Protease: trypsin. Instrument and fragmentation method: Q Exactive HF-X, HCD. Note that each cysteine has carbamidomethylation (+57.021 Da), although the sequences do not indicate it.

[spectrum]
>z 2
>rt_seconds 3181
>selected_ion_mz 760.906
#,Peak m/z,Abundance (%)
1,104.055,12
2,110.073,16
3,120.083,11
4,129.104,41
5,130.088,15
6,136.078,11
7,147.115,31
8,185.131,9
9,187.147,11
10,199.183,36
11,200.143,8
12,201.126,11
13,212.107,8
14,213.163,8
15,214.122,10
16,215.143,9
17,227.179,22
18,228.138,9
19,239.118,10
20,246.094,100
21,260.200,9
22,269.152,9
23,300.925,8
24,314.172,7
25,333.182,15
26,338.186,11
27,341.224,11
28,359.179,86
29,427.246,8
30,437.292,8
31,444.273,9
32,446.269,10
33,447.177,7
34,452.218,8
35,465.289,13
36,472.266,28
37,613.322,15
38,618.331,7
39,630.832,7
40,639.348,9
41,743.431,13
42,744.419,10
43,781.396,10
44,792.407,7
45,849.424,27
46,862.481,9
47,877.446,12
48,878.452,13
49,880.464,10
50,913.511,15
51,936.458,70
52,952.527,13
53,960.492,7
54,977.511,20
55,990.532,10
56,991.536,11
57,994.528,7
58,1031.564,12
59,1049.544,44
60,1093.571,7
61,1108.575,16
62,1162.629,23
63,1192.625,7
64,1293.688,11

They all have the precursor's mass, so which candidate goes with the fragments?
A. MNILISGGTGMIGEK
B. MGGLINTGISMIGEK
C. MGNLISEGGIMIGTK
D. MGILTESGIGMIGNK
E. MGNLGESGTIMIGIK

A, MNILISGGTGMIGEK. b and y ions matched in the spectrum: 11 for A, 8 for B, 1 for C, 1 for D and 2 for E.

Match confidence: very strong
Interpreted peaks:
- imm M, 104.055
- y1-H2O, 129.104
- y1-NH3, 130.088
- y1, 147.115
- IL-CO internal, 199.183
- NI-CO internal, 200.143
- IS internal, 201.126
- IL internal, 227.179
- NI internal, 228.138
- b2, 246.094
- y3, 333.182
- NIL internal, 341.224
- b3, 359.179
- a4, 444.273
- y4, 446.269
- b4, 472.266
- y8, 792.407
- y9, 849.424
- y10, 936.458
- y11, 1049.544
- y12, 1162.629